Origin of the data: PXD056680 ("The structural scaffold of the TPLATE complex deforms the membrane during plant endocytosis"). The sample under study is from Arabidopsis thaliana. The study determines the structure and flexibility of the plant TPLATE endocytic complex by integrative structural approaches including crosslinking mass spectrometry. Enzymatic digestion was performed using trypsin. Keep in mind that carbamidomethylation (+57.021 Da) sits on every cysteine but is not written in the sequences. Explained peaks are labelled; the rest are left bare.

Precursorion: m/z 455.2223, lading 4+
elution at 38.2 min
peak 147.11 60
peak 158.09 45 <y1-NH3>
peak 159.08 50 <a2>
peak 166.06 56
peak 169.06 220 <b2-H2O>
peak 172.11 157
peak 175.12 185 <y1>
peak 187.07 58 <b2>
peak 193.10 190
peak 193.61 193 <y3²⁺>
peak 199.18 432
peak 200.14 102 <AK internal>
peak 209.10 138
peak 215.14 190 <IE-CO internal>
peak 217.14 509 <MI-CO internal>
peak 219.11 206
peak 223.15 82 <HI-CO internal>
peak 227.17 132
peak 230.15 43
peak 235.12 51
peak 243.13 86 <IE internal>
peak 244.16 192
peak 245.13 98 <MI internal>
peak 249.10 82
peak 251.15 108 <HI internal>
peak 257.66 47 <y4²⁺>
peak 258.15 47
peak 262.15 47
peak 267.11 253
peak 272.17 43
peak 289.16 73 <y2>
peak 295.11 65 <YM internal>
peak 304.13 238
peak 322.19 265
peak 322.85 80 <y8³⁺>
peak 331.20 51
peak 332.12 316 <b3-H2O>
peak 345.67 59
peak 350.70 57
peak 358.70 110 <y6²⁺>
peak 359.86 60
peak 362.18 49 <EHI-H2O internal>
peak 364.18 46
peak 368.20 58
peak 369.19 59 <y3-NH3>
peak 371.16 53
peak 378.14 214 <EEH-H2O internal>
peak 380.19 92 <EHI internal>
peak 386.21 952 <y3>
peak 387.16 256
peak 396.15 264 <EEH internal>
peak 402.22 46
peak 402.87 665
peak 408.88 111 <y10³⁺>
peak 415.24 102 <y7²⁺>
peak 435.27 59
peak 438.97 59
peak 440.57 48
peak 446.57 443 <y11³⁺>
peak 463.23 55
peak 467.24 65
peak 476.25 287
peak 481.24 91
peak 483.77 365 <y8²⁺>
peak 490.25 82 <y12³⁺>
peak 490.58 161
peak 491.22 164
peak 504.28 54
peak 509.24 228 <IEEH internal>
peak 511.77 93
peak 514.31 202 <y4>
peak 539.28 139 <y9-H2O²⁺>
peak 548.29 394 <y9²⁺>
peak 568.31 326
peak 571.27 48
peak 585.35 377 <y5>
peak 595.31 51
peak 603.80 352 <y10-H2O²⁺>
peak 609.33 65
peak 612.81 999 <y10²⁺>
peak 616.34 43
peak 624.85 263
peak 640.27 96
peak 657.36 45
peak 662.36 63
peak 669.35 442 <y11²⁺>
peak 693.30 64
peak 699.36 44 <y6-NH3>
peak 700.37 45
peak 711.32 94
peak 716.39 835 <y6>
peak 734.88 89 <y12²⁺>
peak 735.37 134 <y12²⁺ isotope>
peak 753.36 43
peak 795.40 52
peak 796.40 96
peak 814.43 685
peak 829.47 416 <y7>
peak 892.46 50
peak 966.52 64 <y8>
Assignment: EGYMIEEHIMAKPNR (prob. 99%)
PTMs: none
Monoisotopic mass: 1816.8600 Da
Mass error: +0.0 ppm
Cleavages seen: 13 of 14
Measured neutral mass: 1816.860 Da